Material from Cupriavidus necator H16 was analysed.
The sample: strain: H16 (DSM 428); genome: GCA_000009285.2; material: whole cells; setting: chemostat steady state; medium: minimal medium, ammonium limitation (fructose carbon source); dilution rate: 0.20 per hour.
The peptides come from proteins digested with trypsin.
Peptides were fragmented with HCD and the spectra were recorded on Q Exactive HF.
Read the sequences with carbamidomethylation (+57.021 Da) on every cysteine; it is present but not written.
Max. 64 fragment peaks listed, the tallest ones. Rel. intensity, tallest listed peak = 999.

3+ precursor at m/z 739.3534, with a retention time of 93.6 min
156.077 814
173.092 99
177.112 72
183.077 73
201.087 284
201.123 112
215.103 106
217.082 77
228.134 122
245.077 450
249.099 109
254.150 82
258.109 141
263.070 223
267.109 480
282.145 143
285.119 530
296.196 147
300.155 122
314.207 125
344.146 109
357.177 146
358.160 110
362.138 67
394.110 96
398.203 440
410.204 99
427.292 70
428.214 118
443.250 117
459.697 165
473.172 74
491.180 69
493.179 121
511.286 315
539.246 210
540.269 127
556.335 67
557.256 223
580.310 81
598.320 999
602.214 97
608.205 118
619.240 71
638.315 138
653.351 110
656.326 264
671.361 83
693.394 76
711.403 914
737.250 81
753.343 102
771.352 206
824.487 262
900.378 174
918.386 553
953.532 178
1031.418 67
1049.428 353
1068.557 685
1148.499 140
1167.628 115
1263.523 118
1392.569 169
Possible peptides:
- EAVQEVDM(+15.99)MVDEILSLIEH, 0.99
Modified residues: oxidation on M8
Molecular formula: C94H154N22O35S2
Calculated monoisotopic mass: 2215.0388 Da
Precursor mass error: -0.2 ppm
Explained intensity: 90%
Bonds covered: 17 of 18
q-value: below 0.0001
Protein: Chromosome partition protein ParA (parA3, Q0K5B5)
Organism: Cupriavidus necator
Observed mass: 2215.038 Da
Fragment ions: y_5 = 598.32 | y_6 = 711.40 | y_1 = 156.08 | y_9 = 1068.56 | b_8 = 918.39 | y_2 = 285.12 | y_2-H2O = 267.11 | internal DE = 245.08 | y_3 = 398.20 | b_9 = 1049.43 | y_4 = 511.29 | b_2 = 201.09 | b_6 = 656.33 | y_7 = 824.49 | internal DM(+15.99) = 263.07 | b_5 = 557.26 | b_5-H2O = 539.25 | b_7 = 771.35 | y_8 = 953.53 | b_8-H2O = 900.38 | b_12 = 1392.57 | internal ILS-H2O = 296.20 | internal VQE = 357.18 | b_3-H2O = 282.15 | internal QE = 258.11 | b_10 = 1148.50 | b_6-H2O = 638.32 | internal ILS = 314.21 | b_3 = 300.16 | internal VQ = 228.13 | internal VDM(+15.99)M = 493.18 | b_11 = 1263.52 | b_4 = 428.21 | internal EILS = 443.25 | y_10 = 1167.63 | internal LS = 201.12 | internal DEI = 358.16 | internal EVD = 344.15 | internal VD = 215.10 | b_7-H2O = 753.34 | a_2 = 173.09 | b_4-H2O = 410.20 | internal DM(+15.99)M = 394.11 | y_5-H2O = 580.31 | internal DE-CO = 217.08 | y_6-H2O = 693.39 | b_2-H2O = 183.08 | internal ILSL = 427.29 | internal EVDM(+15.99) = 491.18 | b_9-H2O = 1031.42 | internal VDM(+15.99) = 362.14